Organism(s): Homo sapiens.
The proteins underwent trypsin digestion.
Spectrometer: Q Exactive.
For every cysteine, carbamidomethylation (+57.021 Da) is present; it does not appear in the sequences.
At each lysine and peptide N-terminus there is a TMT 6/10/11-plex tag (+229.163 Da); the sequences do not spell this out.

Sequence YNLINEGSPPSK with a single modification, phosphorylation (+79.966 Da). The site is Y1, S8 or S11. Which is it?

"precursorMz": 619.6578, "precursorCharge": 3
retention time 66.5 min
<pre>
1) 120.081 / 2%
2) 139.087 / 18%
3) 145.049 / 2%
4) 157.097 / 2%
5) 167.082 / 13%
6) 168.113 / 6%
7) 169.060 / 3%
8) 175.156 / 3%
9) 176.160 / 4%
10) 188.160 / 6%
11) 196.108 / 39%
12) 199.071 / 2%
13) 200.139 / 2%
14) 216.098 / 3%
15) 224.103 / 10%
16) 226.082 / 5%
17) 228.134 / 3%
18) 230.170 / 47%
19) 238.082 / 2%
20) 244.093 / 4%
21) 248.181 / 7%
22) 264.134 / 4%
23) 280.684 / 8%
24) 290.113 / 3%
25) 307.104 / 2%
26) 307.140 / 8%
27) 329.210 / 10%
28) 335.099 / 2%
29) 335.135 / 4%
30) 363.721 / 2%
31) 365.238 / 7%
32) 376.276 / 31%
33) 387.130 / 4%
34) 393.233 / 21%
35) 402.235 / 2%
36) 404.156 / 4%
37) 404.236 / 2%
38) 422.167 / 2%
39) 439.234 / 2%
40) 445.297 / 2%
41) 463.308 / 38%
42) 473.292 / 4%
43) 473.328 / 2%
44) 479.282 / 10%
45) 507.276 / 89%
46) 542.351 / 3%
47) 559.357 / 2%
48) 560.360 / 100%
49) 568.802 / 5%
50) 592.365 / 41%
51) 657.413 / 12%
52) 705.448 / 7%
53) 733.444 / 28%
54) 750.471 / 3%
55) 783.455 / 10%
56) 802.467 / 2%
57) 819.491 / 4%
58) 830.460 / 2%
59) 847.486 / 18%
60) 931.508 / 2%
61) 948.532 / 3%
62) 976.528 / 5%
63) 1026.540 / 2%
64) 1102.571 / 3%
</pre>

S8 is the site: YNLINEGS[Phospho]PPSK. Putting the modification on S8 matches y2+ at 463.308, y3+ at 560.360 and y4+ at 657.413; putting it on S11 does not. Ion evidence (b1+ at 393.233, b2+ at 507.276 and b4+ at 733.444) fits S8, not Y1.

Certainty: 99%
Fragment annotation:
200.139: NL-CO internal
216.098: NE-CO internal
226.082: NE-H2O internal
228.134: NL internal
230.170: whole tag
244.093: NE internal
280.684: y3++
329.210: y4++
363.721: y5-H3PO4++
365.238: a1+
376.276: y1+
393.233: b1+
445.297: y2-H2O+
463.308: y2+
479.282: a2+
507.276: b2+
542.351: y3-H2O+
560.360: y3+
592.365: a3+
657.413: y4+
705.448: a4+
733.444: b4+
783.455: y6-H3PO4+
819.491: a5+
830.460: b5-NH3+
847.486: b5+
948.532: a6+
976.528: b6+
1026.540: y8-H3PO4+
1102.571: b8-H3PO4+